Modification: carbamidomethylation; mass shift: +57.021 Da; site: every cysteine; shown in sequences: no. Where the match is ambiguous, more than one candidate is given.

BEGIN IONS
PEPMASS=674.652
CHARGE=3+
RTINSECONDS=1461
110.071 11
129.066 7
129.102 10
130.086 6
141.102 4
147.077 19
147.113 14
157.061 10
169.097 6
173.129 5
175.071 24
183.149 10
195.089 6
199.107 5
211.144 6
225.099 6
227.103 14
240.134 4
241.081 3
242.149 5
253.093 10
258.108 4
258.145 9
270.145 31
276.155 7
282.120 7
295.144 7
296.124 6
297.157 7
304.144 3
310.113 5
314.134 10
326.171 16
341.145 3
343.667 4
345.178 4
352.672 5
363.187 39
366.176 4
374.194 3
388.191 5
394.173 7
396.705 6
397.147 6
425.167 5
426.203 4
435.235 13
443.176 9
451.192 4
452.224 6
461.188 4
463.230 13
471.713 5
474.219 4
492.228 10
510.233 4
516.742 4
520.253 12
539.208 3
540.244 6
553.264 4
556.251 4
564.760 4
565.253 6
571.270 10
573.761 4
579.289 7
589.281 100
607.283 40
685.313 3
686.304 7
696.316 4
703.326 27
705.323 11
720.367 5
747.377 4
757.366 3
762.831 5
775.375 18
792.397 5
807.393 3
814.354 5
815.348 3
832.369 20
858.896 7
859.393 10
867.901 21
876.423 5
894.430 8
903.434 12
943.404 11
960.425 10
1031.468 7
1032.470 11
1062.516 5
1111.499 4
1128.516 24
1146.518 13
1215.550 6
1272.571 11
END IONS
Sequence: SSLPLDHGSPAQENPESEK
Confidence: 99%
Modifications: none
Formula: C84H132N24O34
Monoisotopic mass: 2020.9338 Da
Intensity explained: 80%
Precursor neutral mass: 2020.934 Da
Stretches of unproven order: P4-L5
Assigned peaks:
110.071  immonium H
129.102  y1-H2O
130.086  y1-NH3
141.102  internal PA-CO
147.077  a2
147.113  y1
157.061  b2-H2O
169.097  internal PA
175.071  b2
183.149  internal LP-CO
195.089  internal HG
199.107  internal PE-CO
211.144  internal LP
225.099  internal DH-CO
227.103  internal PE
253.093  internal DH
258.108  internal QE
258.145  y2-H2O
270.145  b3-H2O
276.155  y2
282.120  internal HGS
295.144  y5++
296.124  internal PES-H2O
297.157  internal PAQ
310.113  internal DHG
314.134  internal PES
326.171  internal PLD
341.145  internal ENP
345.178  y3-H2O
363.187  y3
366.176  internal LDH
397.147  internal DHGS
443.176  internal PESE
463.230  internal PLDH
471.713  y8-H2O++
474.219  y4-H2O
492.228  y4
520.253  internal PLDHG
540.244  internal PAQEN
556.251  y10-NH3++
564.760  y10++
571.270  y5-H2O
589.281  y5
607.283  internal PLDHGS
685.313  y6-H2O
686.304  y6-NH3
696.316  y13-H2O++
703.326  y6
705.323  y13++
762.831  y14++
807.393  b8
814.354  y7-H2O
815.348  y7-NH3
832.369  y7
858.896  y16-H2O++
859.393  y16-NH3++
867.901  y16++
876.423  b9-H2O
894.430  b9
943.404  y8-NH3
960.425  y8
1031.468  y9
1062.516  b11
1111.499  y10-NH3
1128.516  y10
1215.550  y11
1272.571  y12

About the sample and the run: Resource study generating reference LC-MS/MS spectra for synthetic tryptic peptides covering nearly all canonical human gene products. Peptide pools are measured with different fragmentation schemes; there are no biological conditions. Recorded for this sample: run type: standard. Frag. method: HCD. Origin: chemical peptide synthesis.